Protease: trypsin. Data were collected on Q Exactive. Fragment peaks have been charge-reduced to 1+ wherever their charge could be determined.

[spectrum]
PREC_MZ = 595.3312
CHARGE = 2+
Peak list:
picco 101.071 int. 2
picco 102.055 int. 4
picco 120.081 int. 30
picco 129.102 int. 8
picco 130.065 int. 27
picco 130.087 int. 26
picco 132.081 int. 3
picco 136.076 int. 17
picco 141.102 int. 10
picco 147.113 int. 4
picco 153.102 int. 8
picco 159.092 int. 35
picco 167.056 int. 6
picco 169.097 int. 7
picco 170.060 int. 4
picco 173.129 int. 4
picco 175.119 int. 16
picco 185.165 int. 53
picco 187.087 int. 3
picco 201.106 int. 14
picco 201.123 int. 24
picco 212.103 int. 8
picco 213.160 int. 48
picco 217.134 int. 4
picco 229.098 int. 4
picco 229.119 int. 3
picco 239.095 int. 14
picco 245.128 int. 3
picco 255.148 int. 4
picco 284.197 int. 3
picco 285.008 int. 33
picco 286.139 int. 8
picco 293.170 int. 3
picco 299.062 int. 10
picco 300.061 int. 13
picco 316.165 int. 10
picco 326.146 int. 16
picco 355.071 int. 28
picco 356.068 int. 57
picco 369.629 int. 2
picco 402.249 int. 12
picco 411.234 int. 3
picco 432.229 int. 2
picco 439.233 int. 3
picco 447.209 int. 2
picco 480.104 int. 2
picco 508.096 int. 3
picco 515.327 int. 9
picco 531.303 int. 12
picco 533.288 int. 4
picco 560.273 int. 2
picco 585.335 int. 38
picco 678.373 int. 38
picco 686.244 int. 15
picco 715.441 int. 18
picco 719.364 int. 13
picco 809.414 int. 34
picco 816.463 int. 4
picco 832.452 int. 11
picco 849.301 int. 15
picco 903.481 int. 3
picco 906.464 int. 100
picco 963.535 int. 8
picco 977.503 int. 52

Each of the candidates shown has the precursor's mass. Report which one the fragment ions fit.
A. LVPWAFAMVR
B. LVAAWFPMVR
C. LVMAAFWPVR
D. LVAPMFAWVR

LVAPMFAWVR, choice D. Count of matched b and y ions: 3 for A, 5 for B, 3 for C and 8 for D.

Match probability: 99%
Matched peaks:
120.08  immonium F
141.10  int(AP-CO)
159.09  immonium W
169.10  int(AP)
175.12  y1
185.17  a2
213.16  b2
284.20  b3
447.21  int(APMF)
531.30  y4
678.37  y5
809.41  y6
906.46  y7
977.50  y8